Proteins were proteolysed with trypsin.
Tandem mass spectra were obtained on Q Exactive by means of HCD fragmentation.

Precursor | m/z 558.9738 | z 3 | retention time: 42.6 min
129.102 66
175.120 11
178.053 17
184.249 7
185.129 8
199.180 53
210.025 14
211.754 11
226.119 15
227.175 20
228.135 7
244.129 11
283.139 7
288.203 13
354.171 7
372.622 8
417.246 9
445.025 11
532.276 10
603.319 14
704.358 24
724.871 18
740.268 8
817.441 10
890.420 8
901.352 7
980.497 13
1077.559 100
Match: ILAGDKPYITADELR
How sure: 0.99
PTMs: none | Mass error: +0.4 ppm | Matched intensity: 60% | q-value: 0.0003 | Neutral mass: 1673.900 Da
Assignments: y(1) 175.12, y(2) 288.20, y(3) 417.25, y(4) 532.28, y(6) 704.36, y(7) 817.44, y(8) 980.50, y(9) 1077.56, y(13)++ 724.87, b(2) 227.18, a(2) 199.18, int. LA 185.13, int. DK 244.13